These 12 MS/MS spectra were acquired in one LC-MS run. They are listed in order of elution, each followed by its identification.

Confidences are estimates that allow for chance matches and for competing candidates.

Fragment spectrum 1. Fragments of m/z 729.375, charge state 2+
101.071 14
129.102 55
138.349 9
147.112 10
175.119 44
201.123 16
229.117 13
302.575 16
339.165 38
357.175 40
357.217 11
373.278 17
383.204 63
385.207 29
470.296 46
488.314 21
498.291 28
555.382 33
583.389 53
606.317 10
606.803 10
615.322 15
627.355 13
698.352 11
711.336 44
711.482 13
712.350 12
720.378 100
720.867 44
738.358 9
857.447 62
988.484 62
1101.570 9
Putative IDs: {"EVQIMHHLTGHR": "99%"}
Assignments:
mz,ion
101.07,immonium Q
175.12,y1
201.12,a2
229.12,b2
339.17,b3-H2O
357.18,b3
606.32,y10-H2O^2
606.80,y10-NH3^2
615.32,y10^2
720.87,parent-NH3^2
738.36,b6
857.45,y7
1101.57,y9

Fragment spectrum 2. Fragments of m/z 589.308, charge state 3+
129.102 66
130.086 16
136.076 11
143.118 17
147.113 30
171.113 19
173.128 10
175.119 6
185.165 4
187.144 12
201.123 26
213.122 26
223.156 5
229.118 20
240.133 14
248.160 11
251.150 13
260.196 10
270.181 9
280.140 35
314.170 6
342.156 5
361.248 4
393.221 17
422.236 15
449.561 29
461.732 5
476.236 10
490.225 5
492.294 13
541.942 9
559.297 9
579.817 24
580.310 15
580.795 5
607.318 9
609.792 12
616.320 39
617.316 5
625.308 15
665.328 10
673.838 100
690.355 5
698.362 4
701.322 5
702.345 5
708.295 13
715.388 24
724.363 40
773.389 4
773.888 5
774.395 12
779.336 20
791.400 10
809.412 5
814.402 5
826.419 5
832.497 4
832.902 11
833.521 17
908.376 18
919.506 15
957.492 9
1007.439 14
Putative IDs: {"AAHLVDTTNQVGHFQK": "90%"}
Assignments:
mz,ion
129.10,y1-H2O
130.09,y1-NH3
147.11,y1
280.14,b3
342.16,int(GHF)
393.22,b4
422.24,y3
492.29,b5
541.94,y14^3
559.30,y4
607.32,b6
616.32,y5
690.36,b7-H2O
698.36,y6-NH3
715.39,y6
791.40,b8-H2O
809.41,b8
826.42,y7-NH3
957.49,y8

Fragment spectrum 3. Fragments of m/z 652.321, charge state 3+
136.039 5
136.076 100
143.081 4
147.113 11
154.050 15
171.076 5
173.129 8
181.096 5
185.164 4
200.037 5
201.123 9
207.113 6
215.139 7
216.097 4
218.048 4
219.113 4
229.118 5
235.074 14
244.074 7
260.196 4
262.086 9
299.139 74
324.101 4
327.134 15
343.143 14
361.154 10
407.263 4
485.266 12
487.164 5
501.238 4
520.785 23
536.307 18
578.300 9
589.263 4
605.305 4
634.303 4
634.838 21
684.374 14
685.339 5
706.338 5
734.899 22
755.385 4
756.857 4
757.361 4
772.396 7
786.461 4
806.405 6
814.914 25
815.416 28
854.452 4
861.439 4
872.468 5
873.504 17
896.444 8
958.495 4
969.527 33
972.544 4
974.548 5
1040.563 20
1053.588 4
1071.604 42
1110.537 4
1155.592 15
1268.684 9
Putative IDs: {"YYC[+57.0215]TVIDAPGHRDFIK": "99%"}
Assignments:
mz,ion
136.08,immonium Y
147.11,y1
173.13,int(TV-CO)
201.12,int(TV)
229.12,int(ID)
244.07,int(C[+57.0215]T-H2O)
260.20,y2
262.09,int(C[+57.0215]T)
299.14,a2
324.10,int(YC[+57.0215])
327.13,b2
343.14,int(C[+57.0215]TV-H2O)
361.15,int(C[+57.0215]TV)
407.26,y3
485.27,y8^2
487.16,b3
520.79,y9^2
578.30,y10^2
634.84,y11^2
684.37,y12^2
734.90,y13^2
806.41,y14-NH3^2
814.91,y14^2
815.42,y14^2 iso1
872.47,y7
896.44,y15^2
969.53,y8
1040.56,y9
1155.59,y10
1268.68,y11

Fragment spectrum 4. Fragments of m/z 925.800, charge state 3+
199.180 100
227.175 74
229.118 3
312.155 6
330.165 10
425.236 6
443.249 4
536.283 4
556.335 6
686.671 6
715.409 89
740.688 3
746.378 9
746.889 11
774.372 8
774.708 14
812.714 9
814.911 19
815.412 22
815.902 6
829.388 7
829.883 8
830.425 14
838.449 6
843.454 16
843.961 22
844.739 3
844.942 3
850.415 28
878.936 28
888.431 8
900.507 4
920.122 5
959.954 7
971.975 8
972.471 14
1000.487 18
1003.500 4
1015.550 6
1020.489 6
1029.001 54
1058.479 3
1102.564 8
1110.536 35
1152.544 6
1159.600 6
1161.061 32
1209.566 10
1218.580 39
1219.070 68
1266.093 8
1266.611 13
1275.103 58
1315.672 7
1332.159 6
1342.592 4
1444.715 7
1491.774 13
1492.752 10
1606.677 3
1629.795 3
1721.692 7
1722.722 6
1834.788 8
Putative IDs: {"IIIDTYGGWGAHGGGAFSGKDPTKVDR": "99%"}
Assignments:
mz,ion
199.18,a2
227.18,b2
229.12,int(ID)
312.16,int(IDT-H2O)
330.17,int(IDT)
443.25,int(IIDT)
556.34,b5
715.41,y6
746.38,y15^2
812.71,y24^3
814.91,y16^2
815.41,y16^2 iso1
830.43,y7
850.42,y17^2
878.94,y18^2
920.12,parent-NH3^3
971.98,y19^2
972.47,y19^2 iso1
1000.49,y20^2
1015.55,y9
1020.49,y21-NH3^2
1029.00,y21^2
1102.56,y10
1110.54,y22^2
1152.54,y23-NH3^2
1161.06,y23^2
1209.57,y24-H2O^2
1218.58,y24^2
1266.09,y25-H2O^2
1266.61,b12-H2O
1275.10,y25^2
1491.77,y15

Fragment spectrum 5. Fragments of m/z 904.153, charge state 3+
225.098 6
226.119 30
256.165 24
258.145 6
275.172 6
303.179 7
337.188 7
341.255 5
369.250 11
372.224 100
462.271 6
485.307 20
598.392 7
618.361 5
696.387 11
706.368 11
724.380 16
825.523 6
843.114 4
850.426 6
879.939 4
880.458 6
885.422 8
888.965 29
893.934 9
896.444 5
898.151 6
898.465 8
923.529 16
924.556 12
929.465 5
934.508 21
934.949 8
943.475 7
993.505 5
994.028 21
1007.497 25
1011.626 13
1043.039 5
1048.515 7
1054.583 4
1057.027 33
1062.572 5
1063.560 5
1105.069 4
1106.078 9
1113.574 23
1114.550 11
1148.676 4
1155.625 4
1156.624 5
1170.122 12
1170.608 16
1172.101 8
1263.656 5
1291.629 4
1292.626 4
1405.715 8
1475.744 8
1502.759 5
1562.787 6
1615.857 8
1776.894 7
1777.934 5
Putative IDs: {"AIAIMSHPIPNTNDSHSVQVIIPQK": "99%"}
Assignments:
mz,ion
225.10,int(SH)
226.12,int(PQ)
256.17,b3
258.15,y2-NH3
275.17,y2
341.26,a4
369.25,b4
372.22,y3
485.31,y4
598.39,y5
618.36,y11^2
696.39,a7
706.37,b7-H2O
724.38,b7
825.52,y7
850.43,b16^2
880.46,y16-NH3^2
885.42,b17-NH3^2
888.97,y16^2
893.93,b17^2
898.15,parent-H2O^3
898.47,parent-NH3^3
934.51,b9
934.95,b18-NH3^2
943.48,b18^2
994.03,y18^2
1007.50,b19^2
1011.63,y9
1048.52,b20-NH3^2
1057.03,b20^2
1062.57,y19^2
1105.07,b21-NH3^2
1106.08,y20^2
1113.57,b21^2
1148.68,y10
1170.12,b22^2
1263.66,y23^2
1475.74,b14
1562.79,b15
1776.89,y16

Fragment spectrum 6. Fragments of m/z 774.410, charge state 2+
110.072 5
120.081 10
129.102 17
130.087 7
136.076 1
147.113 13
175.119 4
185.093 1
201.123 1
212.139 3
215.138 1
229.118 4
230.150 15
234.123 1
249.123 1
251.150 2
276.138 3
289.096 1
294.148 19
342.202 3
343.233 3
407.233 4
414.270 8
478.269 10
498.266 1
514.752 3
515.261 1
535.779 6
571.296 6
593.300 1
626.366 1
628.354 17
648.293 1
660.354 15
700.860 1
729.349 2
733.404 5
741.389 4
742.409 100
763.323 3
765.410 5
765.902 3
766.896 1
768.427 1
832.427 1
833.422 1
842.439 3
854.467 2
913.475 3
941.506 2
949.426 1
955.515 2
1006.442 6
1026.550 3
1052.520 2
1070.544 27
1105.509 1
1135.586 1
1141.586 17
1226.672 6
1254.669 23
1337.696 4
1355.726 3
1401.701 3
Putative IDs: {"LDLAGRDLTDALM[+15.9949]K": "99%"}
Assignments:
mz,ion
129.10,y1-H2O
130.09,y1-NH3
147.11,y1
201.12,a2
215.14,int(LT)
229.12,b2
230.15,y2-CH4SO
276.14,y2-H2O
294.15,y2
342.20,b3
343.23,y3-CH4SO
407.23,y3
414.27,y4-CH4SO
478.27,y4
535.78,b10^2
571.30,b11^2
593.30,y5
626.37,b6
628.35,y12-CH4SO^2
660.35,y12^2
741.39,b7
742.41,parent-CH4SO^2
765.41,parent-H2O^2
765.90,parent-NH3^2
854.47,b8
955.52,b9
1070.54,b10
1135.59,y10
1141.59,b11
1226.67,a12
1254.67,b12
1401.70,b13

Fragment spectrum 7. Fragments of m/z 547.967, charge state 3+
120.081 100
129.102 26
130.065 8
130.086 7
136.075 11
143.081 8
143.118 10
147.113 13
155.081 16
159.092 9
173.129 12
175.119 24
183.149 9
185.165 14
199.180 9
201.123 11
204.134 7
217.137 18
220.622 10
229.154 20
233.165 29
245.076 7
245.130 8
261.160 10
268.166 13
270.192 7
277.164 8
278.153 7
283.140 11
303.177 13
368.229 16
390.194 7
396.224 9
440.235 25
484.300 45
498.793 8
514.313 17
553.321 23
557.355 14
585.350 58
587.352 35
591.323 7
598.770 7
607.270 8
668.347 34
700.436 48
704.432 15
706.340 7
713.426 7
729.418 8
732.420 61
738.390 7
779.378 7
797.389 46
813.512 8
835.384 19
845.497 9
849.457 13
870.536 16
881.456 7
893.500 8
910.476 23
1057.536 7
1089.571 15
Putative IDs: {"RIPFAFLEDIHQR": "99%"}
Assignments:
mz,ion
120.08,immonium F
175.12,y1
220.62,y3^2
233.17,int(FL-CO)
245.08,int(ED)
245.13,int(PF)
261.16,int(FL)
270.19,b2
277.16,y4^2
303.18,y2
390.19,y6-H2O^2
440.24,y3
514.31,b4
553.32,y4
557.36,a5
585.35,b5
668.35,y5
732.42,b6
779.38,y6-H2O
797.39,y6
845.50,b7
910.48,y7
1057.54,y8
1089.57,b9

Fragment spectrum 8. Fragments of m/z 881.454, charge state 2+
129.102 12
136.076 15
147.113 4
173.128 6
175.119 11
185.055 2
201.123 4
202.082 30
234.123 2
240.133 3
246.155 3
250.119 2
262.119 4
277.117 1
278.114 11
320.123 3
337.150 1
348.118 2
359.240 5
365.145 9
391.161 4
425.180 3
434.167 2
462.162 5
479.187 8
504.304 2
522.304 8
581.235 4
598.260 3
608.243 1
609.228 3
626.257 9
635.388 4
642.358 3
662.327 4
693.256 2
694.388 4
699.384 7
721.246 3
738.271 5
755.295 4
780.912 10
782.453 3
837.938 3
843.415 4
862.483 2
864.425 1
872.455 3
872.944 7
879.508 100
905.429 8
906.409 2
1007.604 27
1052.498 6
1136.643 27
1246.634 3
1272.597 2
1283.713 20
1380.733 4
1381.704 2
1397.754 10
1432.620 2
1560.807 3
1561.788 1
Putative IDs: {"SNYNFEKPFLYLAR": "99%"}
Assignments:
mz,ion
136.08,immonium Y
175.12,y1
185.06,b2-NH3
202.08,b2
234.12,int(NF-CO)
246.16,y2
250.12,int(NY-CO)
262.12,int(NF)
277.12,int(FE)
278.11,int(NY)
337.15,a3
348.12,b3-NH3
359.24,y3
365.15,b3
391.16,int(NFE)
425.18,int(YNF)
462.16,b4-NH3
479.19,b4
504.30,y8^2
522.30,y4
598.26,a5
608.24,b5-H2O
609.23,b5-NH3
626.26,b5
635.39,y5
642.36,y10^2
699.38,y11^2
738.27,b6-NH3
755.30,b6
780.91,y12^2
782.45,y6
837.94,y13^2
862.48,y7-NH3
872.46,parent-H2O^2
872.94,parent-NH3^2
879.51,y7
1007.60,y8
1136.64,y9
1283.71,y10
1380.73,y11-NH3
1397.75,y11
1560.81,y12

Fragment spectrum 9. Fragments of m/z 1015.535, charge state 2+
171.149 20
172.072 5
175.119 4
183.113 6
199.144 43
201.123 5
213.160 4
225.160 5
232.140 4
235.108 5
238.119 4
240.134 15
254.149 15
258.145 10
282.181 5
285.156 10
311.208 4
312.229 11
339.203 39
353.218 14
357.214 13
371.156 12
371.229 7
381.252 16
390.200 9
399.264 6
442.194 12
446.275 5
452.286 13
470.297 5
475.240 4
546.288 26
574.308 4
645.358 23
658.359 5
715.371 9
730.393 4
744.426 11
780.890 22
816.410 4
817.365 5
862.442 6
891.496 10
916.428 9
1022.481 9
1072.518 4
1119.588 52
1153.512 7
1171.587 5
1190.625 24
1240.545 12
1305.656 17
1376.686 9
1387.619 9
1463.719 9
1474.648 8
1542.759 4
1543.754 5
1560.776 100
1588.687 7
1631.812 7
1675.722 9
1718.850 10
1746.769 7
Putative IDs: {"VVISAPSADAPMFVVGVNEK": "99%"}
Assignments:
mz,ion
171.15,a2
183.11,int(IS-H2O)
199.14,b2
201.12,int(IS)
213.16,int(VI)
258.15,y2-H2O
312.23,b3
371.16,int(PSAD)
371.23,int(VISA)
381.25,b4-H2O
390.20,y3
399.26,b4
442.19,int(PSADA)
452.29,b5-H2O
470.30,b5
475.24,int(PMFV)
546.29,y5
574.31,int(PMFVV)
645.36,y6
744.43,y7
780.89,y15^2
816.41,y16^2
891.50,y8
1119.59,y10
1190.63,y11
1305.66,y12
1376.69,y13
1463.72,y14
1542.76,y15-H2O
1543.75,y15-NH3
1560.78,y15
1631.81,y16
1718.85,y17

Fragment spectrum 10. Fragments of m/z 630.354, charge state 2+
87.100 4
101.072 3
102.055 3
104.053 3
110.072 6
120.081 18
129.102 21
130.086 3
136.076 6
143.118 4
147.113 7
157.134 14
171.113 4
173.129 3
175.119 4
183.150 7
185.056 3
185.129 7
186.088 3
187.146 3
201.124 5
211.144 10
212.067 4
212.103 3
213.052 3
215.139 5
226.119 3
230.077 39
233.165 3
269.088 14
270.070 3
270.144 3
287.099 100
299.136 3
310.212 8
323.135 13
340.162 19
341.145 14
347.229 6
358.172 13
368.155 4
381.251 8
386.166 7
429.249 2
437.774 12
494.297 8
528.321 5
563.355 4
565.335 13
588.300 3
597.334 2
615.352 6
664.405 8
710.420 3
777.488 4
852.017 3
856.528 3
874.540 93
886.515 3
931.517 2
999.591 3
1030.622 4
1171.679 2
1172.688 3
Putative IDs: {"DNGVPLVAFSLK": "99%"}
Assignments:
mz,ion
120.08,immonium F
129.10,y1-H2O
130.09,y1-NH3
143.12,int(VA-CO)
147.11,y1
171.11,int(VA)
173.13,int(SL-CO)
183.15,int(PL-CO)
201.12,int(SL)
211.14,int(PL)
212.07,b2-H2O
213.05,b2-NH3
230.08,b2
269.09,b3-H2O
270.07,b3-NH3
287.10,b3
310.21,int(VPL)
347.23,y3
358.17,a4
368.16,b4-H2O
381.25,int(PLVA)
386.17,b4
437.77,y8^2
494.30,y4
528.32,int(PLVAF)
565.34,y5
615.35,int(PLVAFS)
664.41,y6
777.49,y7
856.53,y8-H2O
874.54,y8
1030.62,y10

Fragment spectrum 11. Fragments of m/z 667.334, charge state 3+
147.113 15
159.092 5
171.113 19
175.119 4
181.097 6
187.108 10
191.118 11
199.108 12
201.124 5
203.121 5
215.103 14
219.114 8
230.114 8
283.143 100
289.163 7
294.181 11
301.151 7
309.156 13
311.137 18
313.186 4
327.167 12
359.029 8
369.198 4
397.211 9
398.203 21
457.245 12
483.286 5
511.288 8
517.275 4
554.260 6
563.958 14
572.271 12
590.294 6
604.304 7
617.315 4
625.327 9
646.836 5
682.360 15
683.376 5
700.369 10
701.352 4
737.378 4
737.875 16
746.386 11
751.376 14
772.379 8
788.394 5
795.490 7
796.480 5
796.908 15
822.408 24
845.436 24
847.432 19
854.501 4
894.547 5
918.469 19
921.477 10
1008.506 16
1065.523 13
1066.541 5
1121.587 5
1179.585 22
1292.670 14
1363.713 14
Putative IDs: {"YFPTQALNFAFKDYFK": "99%"}
Assignments:
mz,ion
147.11,y1
171.11,int(PT-CO)
181.10,int(PT-H2O)
191.12,int(FA-CO)
199.11,int(PT)
219.11,int(FA)
230.11,int(TQ)
283.14,a2
294.18,y2
301.15,int(TQA)
309.16,int(PTQ-H2O)
311.14,b2
313.19,int(QAL)
327.17,int(PTQ)
398.20,int(PTQA)
457.25,y3
511.29,int(PTQAL)
554.26,y4-H2O
563.96,y14^3
572.27,y4
590.29,y9^2
625.33,int(PTQALN)
646.84,y10^2
682.36,y11^2
700.37,y5
737.38,y12-H2O^2
737.88,y12-NH3^2
746.39,y12^2
772.38,b13^2
788.39,y13-NH3^2
796.91,y13^2
845.44,y14^2
847.43,y6
918.47,y7
1179.59,y9
1292.67,y10
1363.71,y11

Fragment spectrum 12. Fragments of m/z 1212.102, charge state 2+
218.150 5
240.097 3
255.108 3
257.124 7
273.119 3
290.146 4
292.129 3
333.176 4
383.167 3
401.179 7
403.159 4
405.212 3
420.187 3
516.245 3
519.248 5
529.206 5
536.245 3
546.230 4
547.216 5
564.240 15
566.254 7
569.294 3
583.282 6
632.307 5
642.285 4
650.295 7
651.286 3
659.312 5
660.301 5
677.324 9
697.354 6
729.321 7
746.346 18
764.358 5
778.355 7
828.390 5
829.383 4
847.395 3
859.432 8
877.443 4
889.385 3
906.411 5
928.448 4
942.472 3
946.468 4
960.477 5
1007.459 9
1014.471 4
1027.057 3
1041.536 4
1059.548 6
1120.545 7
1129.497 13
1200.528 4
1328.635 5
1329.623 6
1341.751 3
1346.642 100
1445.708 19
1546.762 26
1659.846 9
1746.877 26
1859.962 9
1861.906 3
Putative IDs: {"GSQQYISLTVPELTQQMWDAK": "99%"}
Assignments:
mz,ion
218.15,y2
255.11,b3-H2O
257.12,int(QQ)
273.12,b3
292.13,int(QY)
333.18,y3
383.17,b4-H2O
401.18,b4
405.21,int(QYI)
420.19,int(QQY)
536.25,a5
546.23,b5-H2O
547.22,b5-NH3
564.24,b5
569.29,int(PELTQ)
650.30,y5
659.31,b6-H2O
660.30,b6-NH3
677.32,b6
697.35,int(PELTQQ)
746.35,b7-H2O
764.36,b7
778.36,y6
859.43,b8-H2O
877.44,b8
889.39,y7-NH3
906.41,y7
960.48,b9-H2O
1007.46,y8
1059.55,b10-H2O
1120.55,y9
1328.64,y11-H2O
1329.62,y11-NH3
1346.64,y11
1445.71,y12
1546.76,y13
1659.85,y14
1746.88,y15
1859.96,y16

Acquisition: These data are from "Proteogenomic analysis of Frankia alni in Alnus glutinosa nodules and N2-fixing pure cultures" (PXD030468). Sample conditions: organism: Frankia alni; strain: ACN14a. Enzyme: trypsin. MS instrument: Q Exactive HF.